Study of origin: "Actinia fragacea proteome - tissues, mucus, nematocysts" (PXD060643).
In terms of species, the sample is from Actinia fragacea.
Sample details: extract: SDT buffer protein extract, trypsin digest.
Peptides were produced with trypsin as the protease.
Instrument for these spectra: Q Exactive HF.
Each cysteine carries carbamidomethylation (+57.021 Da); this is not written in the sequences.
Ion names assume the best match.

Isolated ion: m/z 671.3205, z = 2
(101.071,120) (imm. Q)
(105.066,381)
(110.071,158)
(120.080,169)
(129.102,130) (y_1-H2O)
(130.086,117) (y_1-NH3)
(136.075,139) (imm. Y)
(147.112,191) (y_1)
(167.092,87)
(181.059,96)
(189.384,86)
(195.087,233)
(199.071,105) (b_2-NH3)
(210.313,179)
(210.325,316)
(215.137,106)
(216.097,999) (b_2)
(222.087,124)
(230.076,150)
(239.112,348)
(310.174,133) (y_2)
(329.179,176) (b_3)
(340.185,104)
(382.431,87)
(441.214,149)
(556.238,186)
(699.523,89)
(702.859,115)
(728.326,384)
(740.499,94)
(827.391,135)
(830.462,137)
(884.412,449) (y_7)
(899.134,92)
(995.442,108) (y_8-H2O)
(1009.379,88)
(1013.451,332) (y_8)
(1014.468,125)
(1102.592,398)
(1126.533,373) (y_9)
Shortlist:
#1 SQLEDLQMSYK (0.98)
Mods: none | Monoisotopic mass: 1340.6282 Da | Mass error: -1.3 ppm | Share of listed intensity explained: 42% | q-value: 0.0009 | Order not fixed by the main ion series: S1-Q2, D5-S9